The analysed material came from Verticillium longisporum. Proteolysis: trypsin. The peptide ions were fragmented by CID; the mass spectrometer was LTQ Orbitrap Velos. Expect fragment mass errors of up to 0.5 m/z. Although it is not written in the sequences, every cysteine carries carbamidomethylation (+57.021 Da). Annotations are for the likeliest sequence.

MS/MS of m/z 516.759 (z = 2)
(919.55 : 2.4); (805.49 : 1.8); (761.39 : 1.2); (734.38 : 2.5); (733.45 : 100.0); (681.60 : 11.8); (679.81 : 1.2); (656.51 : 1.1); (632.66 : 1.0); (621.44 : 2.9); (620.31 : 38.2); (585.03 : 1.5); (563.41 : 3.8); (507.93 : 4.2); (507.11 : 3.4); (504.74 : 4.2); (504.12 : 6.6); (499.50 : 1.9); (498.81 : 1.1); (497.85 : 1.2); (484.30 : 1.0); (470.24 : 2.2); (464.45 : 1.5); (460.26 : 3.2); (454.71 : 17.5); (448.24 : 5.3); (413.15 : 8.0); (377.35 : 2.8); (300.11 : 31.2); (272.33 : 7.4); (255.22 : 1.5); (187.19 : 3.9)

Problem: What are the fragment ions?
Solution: y3 = 377.35, y4 = 448.24, y5 = 563.41, y6 = 620.31, y7 = 733.45, y8 = 919.55, y8^2 = 460.26, b2 = 300.11, b3 = 413.15, b4 = 470.24, parent-H2O^2 = 507.93, y6 M+1 = 621.44, y7 M+1 = 734.38

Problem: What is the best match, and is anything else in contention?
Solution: {"IWIGDASDR": "99%"}

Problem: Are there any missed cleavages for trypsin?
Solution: None were missed.